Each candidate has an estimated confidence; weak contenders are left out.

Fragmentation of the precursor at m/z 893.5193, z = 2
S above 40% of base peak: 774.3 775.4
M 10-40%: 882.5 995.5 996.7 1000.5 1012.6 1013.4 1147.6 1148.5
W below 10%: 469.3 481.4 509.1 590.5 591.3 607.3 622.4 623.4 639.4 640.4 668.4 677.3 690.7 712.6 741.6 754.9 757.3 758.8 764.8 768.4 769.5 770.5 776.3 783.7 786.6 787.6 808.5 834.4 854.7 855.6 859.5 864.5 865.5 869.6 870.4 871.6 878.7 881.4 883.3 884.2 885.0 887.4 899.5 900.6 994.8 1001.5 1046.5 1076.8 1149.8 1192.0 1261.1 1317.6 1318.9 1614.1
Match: IGLNAGLFLIPAGFINR - very high, 99%
Mods: none | Molecular formula: C85H136N22O20 | Error: -3.4 ppm | Backbone bonds with an ion: 7 of 16 | Measured neutral mass: 1785.024 Da | Order not fixed by the main ion series: I1-G2, L3-A5, G6-L7, A12-R17
Peak annotations: 677.3 is y6 | 774.3 is y7 | 887.4 is y8 | 1000.5 is y9 | 1147.6 is y10 | 1317.6 is y12 | 808.5 is y15 2+ | 469.3 is b5 | 639.4 is b7 | 899.5 is b9 | 1012.6 is b10 | 757.3 is y7-NH3 | 870.4 is y8-NH3 | 509.1 is b6-NH3 | 768.4 is b8-H2O | 881.4 is b9-H2O | 882.5 is b9-NH3 | 995.5 is b10-NH3 | 775.4 is y7 M+1 | 871.6 is y8-NH3 M+1 | 883.3 is b9-NH3 M+1 | 1001.5 is y9 M+1 | 1148.5 is y10 M+1

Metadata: Sample conditions: organism: Homo sapiens; material: decellularized breast tissue extracellular matrix; method: nanoLC-MS/MS, LTQ-Orbitrap Elite. Protease for the digest: trypsin. MS/MS fragmentation: CID. Low-resolution MS/MS; allow 0.5 m/z on fragment masses.